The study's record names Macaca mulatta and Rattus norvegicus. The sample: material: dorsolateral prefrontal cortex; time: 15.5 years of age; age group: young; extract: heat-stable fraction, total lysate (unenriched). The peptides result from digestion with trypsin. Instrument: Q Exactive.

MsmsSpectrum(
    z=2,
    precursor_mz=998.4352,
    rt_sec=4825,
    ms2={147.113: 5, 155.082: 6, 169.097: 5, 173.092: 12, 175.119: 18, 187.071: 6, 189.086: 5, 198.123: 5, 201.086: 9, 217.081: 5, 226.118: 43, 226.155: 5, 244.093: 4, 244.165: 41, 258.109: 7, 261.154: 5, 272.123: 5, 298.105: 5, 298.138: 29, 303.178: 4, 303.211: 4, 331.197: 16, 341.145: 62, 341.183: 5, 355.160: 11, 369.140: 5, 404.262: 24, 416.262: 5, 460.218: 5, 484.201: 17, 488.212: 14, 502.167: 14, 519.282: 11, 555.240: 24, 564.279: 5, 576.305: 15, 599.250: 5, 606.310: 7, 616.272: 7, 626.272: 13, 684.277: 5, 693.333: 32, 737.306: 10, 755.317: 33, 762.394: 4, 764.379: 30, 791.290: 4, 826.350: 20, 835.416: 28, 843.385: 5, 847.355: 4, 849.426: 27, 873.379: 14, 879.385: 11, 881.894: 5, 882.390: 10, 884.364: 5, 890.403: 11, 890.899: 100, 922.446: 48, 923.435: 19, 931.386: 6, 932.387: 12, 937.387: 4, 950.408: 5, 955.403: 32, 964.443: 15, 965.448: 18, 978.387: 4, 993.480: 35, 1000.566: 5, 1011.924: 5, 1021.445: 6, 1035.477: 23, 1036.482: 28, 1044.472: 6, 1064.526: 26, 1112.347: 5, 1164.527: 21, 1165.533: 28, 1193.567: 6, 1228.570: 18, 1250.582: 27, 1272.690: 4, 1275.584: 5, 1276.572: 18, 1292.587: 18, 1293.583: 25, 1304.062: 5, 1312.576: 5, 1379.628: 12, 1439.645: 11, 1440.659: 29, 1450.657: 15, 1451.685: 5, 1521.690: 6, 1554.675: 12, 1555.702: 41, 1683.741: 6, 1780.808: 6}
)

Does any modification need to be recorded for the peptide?
None to report.

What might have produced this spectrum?
* SEPQDFQEADSWGDTKR (99%)

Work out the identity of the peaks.
175.119 y1+
303.211 y2+
404.262 y3+
519.282 y4+
576.305 y5+
762.394 y6+
849.426 y7+
964.443 y8+
1035.477 y9+
1164.527 y10+
1292.587 y11+
1439.645 y12+
1554.675 y13+
890.403 y15++
217.081 b2+
1275.584 y11-NH3+
881.894 y15-NH3++
189.086 a2+
882.390 y15-NH3++ isotope
965.448 y8+ isotope
1036.482 y9+ isotope
1165.533 y10+ isotope
1293.583 y11+ isotope